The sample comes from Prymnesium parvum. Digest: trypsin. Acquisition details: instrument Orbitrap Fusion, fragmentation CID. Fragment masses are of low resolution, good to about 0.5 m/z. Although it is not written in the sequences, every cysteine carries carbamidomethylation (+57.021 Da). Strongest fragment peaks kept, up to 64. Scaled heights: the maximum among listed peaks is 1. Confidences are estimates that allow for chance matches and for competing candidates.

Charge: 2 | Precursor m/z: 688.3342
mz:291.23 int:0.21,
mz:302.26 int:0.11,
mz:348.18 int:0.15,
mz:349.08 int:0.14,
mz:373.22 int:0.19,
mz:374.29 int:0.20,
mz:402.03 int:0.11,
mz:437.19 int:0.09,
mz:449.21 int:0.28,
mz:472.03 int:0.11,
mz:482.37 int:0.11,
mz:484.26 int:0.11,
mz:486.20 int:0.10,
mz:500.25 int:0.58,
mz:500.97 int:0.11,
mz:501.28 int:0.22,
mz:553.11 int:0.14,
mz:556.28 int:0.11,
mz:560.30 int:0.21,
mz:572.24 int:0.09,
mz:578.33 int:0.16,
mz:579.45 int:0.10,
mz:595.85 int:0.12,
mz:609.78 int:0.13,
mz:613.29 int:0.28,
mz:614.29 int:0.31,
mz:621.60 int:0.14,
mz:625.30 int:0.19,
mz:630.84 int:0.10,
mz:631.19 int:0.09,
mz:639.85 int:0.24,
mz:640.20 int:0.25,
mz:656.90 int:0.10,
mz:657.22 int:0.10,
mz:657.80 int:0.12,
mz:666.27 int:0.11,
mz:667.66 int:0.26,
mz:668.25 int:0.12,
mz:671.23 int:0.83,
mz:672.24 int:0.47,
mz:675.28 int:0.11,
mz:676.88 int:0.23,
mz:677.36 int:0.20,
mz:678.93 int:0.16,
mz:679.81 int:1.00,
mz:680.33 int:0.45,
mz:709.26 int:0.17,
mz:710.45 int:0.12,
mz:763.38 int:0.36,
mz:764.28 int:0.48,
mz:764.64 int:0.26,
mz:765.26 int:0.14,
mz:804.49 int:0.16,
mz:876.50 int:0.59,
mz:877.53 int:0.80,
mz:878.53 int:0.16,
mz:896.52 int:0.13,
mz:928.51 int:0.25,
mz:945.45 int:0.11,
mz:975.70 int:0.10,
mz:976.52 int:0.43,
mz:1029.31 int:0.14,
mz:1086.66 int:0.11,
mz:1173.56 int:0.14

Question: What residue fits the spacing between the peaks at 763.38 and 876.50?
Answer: Peak-to-peak difference 113.12; matches leucine or isoleucine (L/I), residue mass 113.08.

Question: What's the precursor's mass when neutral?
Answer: In daltons, 1374.654, from (m/z − 1.00728) × 2.

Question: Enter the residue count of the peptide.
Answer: Residue count: 14.

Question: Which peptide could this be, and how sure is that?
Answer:
1. GEDVVLADQTGSGK - very high, 99%

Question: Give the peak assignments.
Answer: {"precursor-H2O(2+)": 679.81, "y9": 876.50, "b5": 500.25, "y8": 763.38, "b6": 613.29, "y5": 449.21, "y3": 291.23, "y6-NH3": 560.30, "a4": 373.22, "y4": 348.18, "b7-H2O": 666.27, "y7-NH3": 675.28}

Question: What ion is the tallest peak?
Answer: Peak at m/z 679.81, assigned precursor-H2O(2+): the whole peptide after loss of water.

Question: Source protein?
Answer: RNA helicase (AB1Y20_004494, A0AB34IZE0), residues 158 to 171.

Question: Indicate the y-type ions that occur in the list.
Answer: y3, y4, y5, y8 and y9.